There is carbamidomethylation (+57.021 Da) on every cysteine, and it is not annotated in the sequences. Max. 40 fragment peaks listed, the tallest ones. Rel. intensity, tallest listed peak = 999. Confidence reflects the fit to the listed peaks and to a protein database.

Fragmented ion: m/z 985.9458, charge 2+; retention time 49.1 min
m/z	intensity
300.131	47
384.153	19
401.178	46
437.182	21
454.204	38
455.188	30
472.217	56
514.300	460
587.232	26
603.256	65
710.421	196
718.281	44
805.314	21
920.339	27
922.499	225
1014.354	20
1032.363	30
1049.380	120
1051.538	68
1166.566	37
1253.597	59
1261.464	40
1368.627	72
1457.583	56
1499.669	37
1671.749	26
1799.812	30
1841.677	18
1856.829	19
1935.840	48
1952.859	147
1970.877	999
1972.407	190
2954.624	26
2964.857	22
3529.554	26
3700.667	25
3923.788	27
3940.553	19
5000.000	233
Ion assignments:
m/z 514.300: y4+
m/z 710.421: y6+ +PV
m/z 922.499: y8+ +PD
m/z 1051.538: y9+ +E
m/z 1166.566: y10+ +D
m/z 1253.597: y11+ +S
m/z 1368.627: y12+ +D
m/z 1499.669: y13+ +M
m/z 1671.749: y15+ +TA
m/z 1799.812: y16+ +Q
m/z 1856.829: y17+ +G
m/z 300.131: b3+ +NGQ
m/z 401.178: b4+ +T
m/z 472.217: b5+ +A
m/z 603.256: b6+ +M
m/z 718.281: b7+ +D
m/z 805.314: b8+ +S
m/z 920.339: b9+ +D
m/z 1049.380: b10+ +E
m/z 1261.464: b12+ +PD
m/z 1457.583: b14+ +PV
m/z 384.153: b4-NH3+
m/z 454.204: b5-H2O+
m/z 455.188: b5-NH3+
m/z 1032.363: b10-NH3+
m/z 1970.877: prec+
Ranked matches:
* NGQTAMDSDEPDPVPEIR (99%)
Chemical formula: C80H127N23O33S; Precursor error: +4.2 ppm; Matched intensity: 77%; Cleavages seen: 12 of 17; Observed mass: 1969.877 Da; Order not shown by the fragments: P11-D12, P13-V14, P15-R18

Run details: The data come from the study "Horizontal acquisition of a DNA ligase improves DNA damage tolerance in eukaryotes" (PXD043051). In terms of species, the sample is from Adineta vaga. Sample conditions: material: whole animal soluble protein extract. The peptides result from digestion with trypsin. These spectra were measured on timsTOF Pro.